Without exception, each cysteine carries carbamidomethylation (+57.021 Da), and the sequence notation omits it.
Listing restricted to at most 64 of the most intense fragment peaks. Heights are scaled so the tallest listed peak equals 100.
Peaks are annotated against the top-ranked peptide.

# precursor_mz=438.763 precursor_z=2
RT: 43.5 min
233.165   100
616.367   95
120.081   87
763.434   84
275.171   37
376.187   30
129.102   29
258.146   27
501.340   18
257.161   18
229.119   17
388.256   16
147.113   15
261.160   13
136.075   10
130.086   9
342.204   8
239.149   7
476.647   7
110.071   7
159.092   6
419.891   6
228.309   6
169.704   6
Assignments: {"147.113": "y1", "275.171": "y2", "388.256": "y3", "501.340": "y4", "616.367": "y5", "763.434": "y6", "261.160": "b2", "376.187": "b3", "129.102": "y1-H2O", "130.086": "y1-NH3", "257.161": "y2-H2O", "258.146": "y2-NH3", "233.165": "a2", "229.119": "internal DL", "342.204": "internal DLI", "120.081": "imm F"}
Candidate peptides:
#1 LFDLIQK: 99%
PTMs: none
Bond coverage: 6 of 6
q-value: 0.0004
Organism: Homo sapiens

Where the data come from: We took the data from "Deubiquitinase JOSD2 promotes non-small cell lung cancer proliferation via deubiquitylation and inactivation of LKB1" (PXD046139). The biological source of the sample is Homo sapiens. Sample details: material: cell lysate affinity pull-down. enzyme=trypsin. Measured on Q Exactive Plus (HCD).